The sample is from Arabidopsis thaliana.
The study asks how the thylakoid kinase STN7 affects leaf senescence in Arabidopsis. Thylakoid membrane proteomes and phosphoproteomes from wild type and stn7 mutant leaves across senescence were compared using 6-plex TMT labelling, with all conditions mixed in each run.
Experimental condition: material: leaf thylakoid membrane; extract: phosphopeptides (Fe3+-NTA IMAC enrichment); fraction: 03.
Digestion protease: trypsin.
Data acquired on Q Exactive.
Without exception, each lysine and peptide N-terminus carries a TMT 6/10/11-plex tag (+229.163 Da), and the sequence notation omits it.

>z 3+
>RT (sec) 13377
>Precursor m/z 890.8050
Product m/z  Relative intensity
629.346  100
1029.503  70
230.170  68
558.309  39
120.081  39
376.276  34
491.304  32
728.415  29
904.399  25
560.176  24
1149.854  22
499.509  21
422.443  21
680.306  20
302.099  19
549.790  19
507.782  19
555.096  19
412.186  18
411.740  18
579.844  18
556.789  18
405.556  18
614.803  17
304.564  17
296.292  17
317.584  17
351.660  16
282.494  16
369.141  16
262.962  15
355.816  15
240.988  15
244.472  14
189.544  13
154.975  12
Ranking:
1) EAQAVADDVFSLFISEEVDK	90%
Intensity explained: 47%; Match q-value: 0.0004; Observed mass: 2669.393 Da
Peak assignments: 629.346 [b4], 1029.503 [b8], 230.170 [intact tag], 558.309 [b3], 120.081 [immonium F], 376.276 [y1], 491.304 [y2], 728.415 [b5], 302.099 [internal ADD]